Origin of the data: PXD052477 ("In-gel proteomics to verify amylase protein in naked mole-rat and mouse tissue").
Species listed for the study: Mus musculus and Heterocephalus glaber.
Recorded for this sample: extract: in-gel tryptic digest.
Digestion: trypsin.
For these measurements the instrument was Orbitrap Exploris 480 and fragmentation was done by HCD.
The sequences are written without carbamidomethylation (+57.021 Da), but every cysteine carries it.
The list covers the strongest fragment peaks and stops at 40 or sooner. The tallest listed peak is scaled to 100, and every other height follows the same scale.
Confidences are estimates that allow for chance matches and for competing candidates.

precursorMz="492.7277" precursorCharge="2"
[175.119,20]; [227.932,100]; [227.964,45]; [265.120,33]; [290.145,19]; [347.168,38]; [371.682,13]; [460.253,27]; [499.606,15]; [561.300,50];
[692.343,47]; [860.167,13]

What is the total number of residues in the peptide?
The peptide is 8 residues long.

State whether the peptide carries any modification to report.
No modification to report.

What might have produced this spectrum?
EYMTIGDR 99%

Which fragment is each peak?
175.119 is y1 | 265.120 is a2 | 290.145 is y2 | 347.168 is y3 | 460.253 is y4 | 561.300 is y5 | 692.343 is y6

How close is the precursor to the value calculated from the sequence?
That is an error of +2.7 ppm, since the calculated m/z is 492.7264.

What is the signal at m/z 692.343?
m/z 692.343 is identified as y6, representing the last 6 residues (MTIGDR), charge 1+.